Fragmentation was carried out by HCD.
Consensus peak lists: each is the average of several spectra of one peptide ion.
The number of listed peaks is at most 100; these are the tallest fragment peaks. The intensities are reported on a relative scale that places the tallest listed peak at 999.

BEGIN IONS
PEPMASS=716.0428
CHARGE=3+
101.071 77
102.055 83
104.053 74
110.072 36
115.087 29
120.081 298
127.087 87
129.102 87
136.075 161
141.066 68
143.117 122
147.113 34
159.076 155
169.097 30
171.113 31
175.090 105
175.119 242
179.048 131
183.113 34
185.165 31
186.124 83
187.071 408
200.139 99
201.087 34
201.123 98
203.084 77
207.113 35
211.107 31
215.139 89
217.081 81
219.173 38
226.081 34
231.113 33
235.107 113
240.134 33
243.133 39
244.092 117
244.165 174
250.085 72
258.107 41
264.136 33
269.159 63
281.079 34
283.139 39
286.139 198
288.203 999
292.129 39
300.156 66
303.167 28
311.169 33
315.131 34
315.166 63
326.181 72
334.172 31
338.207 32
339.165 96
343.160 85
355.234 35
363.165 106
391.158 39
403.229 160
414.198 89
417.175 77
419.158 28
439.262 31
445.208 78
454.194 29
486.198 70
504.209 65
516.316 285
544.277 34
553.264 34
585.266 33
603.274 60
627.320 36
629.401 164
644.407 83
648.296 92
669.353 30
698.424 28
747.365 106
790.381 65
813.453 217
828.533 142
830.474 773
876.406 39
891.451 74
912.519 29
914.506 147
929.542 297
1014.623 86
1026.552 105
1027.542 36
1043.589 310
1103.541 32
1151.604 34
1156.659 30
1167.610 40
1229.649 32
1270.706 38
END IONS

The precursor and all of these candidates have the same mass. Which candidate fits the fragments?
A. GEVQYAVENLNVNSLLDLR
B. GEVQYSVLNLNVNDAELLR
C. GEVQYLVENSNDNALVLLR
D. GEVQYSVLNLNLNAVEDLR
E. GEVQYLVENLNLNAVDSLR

A
Matched b and y ion counts: 17 for A, 10 for B, 5 for C, 11 for D and 5 for E.

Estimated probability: 99%
Assignments:
ion	m/z
y_1	175.119
y_2	288.203
y_3	403.229
y_4	516.316
y_5	629.401
y_7	830.474
y_8	929.542
y_9	1043.589
y_10	1156.659
y_11	1270.706
b_2	187.071
b_3	286.139
b_4	414.198
b_6	648.296
b_7	747.365
b_8	876.406
b_10	1103.541
y_6-H2O	698.424
y_7-NH3	813.453
y_8-NH3	912.519
y_9-NH3	1026.552
a_2	159.076
int(AV-CO)	143.117
int(AV)	171.113
int(SL-H2O)	183.113
int(SL)	201.123
int(YA-CO)	207.113
int(EN-H2O)	226.081
int(YA)	235.107
int(EN)	244.092
int(QY-CO)	264.136
int(QY)	292.129
int(AVE)	300.156
int(NSL)	315.166
int(YAV)	334.172
int(VEN)	343.160
int(QYA)	363.165
Imm-Q	101.071
Imm-E	102.055
Imm-Y	136.075
y_9-NH3 13C	1027.542